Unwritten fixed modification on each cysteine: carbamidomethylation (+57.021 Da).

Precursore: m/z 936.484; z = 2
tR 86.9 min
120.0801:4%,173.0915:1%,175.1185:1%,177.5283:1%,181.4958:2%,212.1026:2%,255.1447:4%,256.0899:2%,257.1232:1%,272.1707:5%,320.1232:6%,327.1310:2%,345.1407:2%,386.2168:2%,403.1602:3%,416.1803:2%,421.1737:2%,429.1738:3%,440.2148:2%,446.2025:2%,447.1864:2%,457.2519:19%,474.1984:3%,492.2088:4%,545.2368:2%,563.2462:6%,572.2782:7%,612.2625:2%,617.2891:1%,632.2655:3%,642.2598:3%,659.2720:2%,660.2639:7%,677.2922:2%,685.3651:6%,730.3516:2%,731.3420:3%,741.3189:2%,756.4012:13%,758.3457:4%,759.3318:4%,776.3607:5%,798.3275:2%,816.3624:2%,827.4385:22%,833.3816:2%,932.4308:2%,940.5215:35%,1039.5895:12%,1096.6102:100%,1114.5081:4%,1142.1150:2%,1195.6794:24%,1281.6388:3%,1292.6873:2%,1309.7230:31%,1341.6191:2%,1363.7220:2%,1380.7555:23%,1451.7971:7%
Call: FGDTAANVGVLAALDANPR (0.99)
Mods: none | Share of listed intensity explained: 87% | Bonds covered: 16 of 18 | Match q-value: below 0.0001
Annotated peaks:
120.08,imm. F
173.09,int(TA)
175.12,y1
212.10,int(NP)
255.14,y2-NH3
257.12,int(AAN)
272.17,y2
320.12,b3
345.14,int(GDTA)
386.22,y3
403.16,b4-H2O
421.17,b4
457.25,y4
474.20,b5-H2O
492.21,b5
545.24,b6-H2O
563.25,b6
572.28,y5
659.27,b7-H2O
660.26,b7-NH3
677.29,b7
685.37,y6
756.40,y7
758.35,b8-H2O
759.33,b8-NH3
776.36,b8
827.44,y8
833.38,b9
940.52,y9
1039.59,y10
1096.61,y11
1195.68,y12
1292.69,y13-NH3
1309.72,y13
1363.72,y14-NH3
1380.76,y14
1451.80,y15

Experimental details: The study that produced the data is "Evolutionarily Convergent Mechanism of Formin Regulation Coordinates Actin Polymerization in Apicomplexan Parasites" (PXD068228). Species: Toxoplasma gondii ME49. Recorded for this sample: strain: ME49; extract: in-gel tryptic digest. The proteins had been digested by trypsin. Data acquired on Orbitrap Eclipse.